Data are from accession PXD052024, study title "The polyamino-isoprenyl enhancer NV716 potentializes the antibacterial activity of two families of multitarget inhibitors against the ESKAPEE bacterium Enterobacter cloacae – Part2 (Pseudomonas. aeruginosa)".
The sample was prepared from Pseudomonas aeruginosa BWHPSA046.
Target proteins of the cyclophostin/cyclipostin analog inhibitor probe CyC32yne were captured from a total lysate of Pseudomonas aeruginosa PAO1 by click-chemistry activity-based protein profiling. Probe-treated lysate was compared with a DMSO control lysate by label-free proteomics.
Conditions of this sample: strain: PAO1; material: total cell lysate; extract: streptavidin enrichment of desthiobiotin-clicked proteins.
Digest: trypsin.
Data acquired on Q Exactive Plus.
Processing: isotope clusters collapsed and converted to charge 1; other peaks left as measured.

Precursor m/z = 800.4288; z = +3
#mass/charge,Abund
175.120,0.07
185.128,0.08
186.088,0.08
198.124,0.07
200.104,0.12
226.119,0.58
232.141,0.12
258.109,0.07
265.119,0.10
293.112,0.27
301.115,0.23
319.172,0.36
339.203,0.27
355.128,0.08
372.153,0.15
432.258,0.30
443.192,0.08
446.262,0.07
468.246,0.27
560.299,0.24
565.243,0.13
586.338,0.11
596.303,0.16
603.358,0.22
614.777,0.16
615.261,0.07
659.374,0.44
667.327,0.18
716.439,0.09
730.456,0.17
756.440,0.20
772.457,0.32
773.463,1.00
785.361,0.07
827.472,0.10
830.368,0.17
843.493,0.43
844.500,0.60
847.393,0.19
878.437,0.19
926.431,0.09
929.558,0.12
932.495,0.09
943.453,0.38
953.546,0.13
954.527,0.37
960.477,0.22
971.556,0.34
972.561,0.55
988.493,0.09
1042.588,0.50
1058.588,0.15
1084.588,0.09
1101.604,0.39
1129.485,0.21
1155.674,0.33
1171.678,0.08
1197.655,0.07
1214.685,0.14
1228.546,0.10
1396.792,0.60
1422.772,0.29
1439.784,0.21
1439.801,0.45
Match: YEVNNNLLPQLEQAGLK(+43.01)ISGR
Confidence: probable
Molecular formula: C104H171N31O34; Matched intensity: 54%; Cleavages seen: 14 of 20; Protein: CTP synthase (pyrG, Q9HXZ4); Protein's organism: Pseudomonas aeruginosa; Residues the ladder does not order: Y1-E2, V3-L7, P9-Q10
Fragment ions:
y1 175.120
int. PQ-CO 198.124
int. QA 200.104
int. PQ 226.119
y2 232.141
int. EQ 258.109
a2 265.119
b2 293.112
y3 319.172
int. LPQ 339.203
y4 432.258
int. PQLE 468.246
y5-NH3 586.338
int. PQLEQ 596.303
y5 603.358
y6 716.439
y7-NH3 756.440
y7 773.463
y8-NH3 827.472
b7-NH3 830.368
y8 844.500
b7 847.393
b8-NH3 943.453
b8 960.477
y9 972.561
y10 1101.604
y11-NH3 1197.655
y11 1214.685
y13-NH3 1422.772
y13 1439.801